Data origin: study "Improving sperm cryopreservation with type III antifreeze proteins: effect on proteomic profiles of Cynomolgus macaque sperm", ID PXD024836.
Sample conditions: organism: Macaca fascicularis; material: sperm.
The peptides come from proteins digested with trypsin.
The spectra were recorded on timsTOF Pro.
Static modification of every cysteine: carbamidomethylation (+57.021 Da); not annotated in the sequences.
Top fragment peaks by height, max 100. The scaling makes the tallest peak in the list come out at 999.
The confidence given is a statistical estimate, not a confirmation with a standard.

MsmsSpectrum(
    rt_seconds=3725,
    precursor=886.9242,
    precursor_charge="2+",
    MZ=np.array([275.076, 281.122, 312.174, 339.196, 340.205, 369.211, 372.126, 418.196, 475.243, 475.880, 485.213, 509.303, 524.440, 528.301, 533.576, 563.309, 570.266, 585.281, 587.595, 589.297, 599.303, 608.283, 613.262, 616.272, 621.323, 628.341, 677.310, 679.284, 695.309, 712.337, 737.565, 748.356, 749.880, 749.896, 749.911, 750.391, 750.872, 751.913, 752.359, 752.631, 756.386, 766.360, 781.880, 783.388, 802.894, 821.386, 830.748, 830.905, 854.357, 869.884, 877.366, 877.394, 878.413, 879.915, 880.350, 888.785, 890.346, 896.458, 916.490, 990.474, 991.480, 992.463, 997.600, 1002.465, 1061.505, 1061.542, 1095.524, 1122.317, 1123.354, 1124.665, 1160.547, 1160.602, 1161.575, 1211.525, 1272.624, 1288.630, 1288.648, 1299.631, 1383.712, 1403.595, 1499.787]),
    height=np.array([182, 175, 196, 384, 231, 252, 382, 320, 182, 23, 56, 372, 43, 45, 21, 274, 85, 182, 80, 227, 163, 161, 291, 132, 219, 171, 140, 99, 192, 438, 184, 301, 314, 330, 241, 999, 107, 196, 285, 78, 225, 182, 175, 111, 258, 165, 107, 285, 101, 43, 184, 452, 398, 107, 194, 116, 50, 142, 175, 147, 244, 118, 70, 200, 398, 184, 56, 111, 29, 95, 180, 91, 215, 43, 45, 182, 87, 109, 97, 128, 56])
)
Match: NCPLQVALECLYHR
How sure: 99%
PTMs: only the fixed ones; Explained intensity: 36%; Bond coverage: 10 of 13; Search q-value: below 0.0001; Peptide ends: one end was not made by the enzyme; Stretches of unproven order: N1-C2, C10-L11, H13-R14
Assigned peaks: b2 (275.076); y2 (312.174); b3 (372.126); y3 (475.243); b4 (485.213); int. PLQVA (509.303); a5 (585.281); b5 (613.262); b6-NH3 (695.309); b6 (712.337); y5 (748.356); y12^2 (749.896); b7-NH3 (766.360); b7 (783.388); y13-NH3^2 (821.386); y6 (877.394); precursor-NH3^2 (878.413); b8 (896.458); y7 (990.474); y8 (1061.505); y9 (1160.602); y10 (1288.648); y11-H2O (1383.712)